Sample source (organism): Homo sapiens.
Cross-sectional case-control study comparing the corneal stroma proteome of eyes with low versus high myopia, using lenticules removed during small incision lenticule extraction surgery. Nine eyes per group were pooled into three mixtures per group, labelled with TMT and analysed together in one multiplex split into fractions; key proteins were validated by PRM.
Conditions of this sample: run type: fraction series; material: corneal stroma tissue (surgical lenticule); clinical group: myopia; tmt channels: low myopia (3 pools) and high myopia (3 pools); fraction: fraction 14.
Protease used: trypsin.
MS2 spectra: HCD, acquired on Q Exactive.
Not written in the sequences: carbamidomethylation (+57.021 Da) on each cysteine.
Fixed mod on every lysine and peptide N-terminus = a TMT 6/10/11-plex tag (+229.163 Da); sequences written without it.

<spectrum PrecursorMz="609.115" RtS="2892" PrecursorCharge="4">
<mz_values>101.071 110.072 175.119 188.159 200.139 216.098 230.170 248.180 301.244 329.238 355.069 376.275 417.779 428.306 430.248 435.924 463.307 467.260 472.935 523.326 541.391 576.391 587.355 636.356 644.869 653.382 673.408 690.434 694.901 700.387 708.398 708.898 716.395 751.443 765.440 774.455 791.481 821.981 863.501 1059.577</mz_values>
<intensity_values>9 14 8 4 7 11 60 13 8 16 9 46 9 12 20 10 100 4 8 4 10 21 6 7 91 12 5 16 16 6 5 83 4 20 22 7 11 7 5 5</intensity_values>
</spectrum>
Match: VVLHRPNQDQILTNLSK (very high)
Mods: only the fixed ones | Molecular formula: C102[13C]8H187N29[15N]2O30 | Calculated mass: 2432.4269 Da | Protein match: Procollagen C-endopeptidase enhancer 1 (PCOLCE, Q15113) | Measured neutral mass: 2432.431 Da
Assigned peaks:
376.275 y1
463.307 y2
576.391 y3
690.434 y4
791.481 y5
694.901 y10 2+
329.238 b1
428.306 b2
541.391 b3
417.779 b5 2+
523.326 b7 2+
587.355 b8 2+
644.869 b9 2+
430.248 b9 3+
708.898 b10 2+
472.935 b10 3+
765.440 b11 2+
821.981 b12 2+
673.408 y4-NH3
774.455 y5-NH3
636.356 b9-NH3 2+
700.387 b10-NH3 2+
863.501 b13-H2O 2+
301.244 a1
216.098 int(TN)
101.071 immonium Q
110.072 immonium H
230.170 tag ion